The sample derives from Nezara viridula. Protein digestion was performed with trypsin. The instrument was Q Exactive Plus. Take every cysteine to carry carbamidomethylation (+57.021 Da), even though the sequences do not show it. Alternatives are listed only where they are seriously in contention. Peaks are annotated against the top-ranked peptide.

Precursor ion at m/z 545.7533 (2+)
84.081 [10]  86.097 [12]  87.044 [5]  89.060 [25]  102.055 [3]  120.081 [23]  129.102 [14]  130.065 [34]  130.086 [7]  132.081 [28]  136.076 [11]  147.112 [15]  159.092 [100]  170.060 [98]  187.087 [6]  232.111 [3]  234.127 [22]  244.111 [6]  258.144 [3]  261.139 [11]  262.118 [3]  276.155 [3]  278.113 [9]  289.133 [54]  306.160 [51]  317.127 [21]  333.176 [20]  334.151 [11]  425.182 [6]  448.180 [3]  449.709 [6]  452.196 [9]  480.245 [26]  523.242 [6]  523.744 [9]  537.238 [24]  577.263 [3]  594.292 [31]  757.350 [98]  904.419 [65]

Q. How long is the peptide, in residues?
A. A total of 8 residues.

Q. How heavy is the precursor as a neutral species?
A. Taking the proton mass 1.00728 off the m/z and then multiplying by 2 gives 1089.492 Da.

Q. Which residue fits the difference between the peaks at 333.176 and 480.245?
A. With a residue mass of 147.068, phenylalanine (F) matches the gap of 147.069.

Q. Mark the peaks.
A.
147.112 y1 +K
276.155 y2 +E
333.176 y3 +G
480.245 y4 +F
594.292 y5 +N
757.350 y6 +Y
904.419 y7 +F
334.151 b2 +WF
129.102 y1-H2O
130.086 y1-NH3
258.144 y2-H2O
232.111 y4-NH3(2+)
577.263 y5-NH3
289.133 y5-NH3(2+)
306.160 a2
537.238 precursor-NH3(2+)
262.118 internal NF
278.113 internal YN
425.182 internal FYN
448.180 internal NFGE
84.081 immonium K-NH3
102.055 immonium E
120.081 immonium F
136.076 immonium Y
159.092 immonium W

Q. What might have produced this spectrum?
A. WFYNFGEK (prob. 99%)

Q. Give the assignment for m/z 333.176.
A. The peak at m/z 333.176 is y3: the last 3 residues (GEK), charge 1+.

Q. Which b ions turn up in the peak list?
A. b2.

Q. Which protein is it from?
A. alpha-amylase (NEZAVI_LOCUS2885, A0A9P0EDS8), residues 275 to 282 (shared; other genes: 1).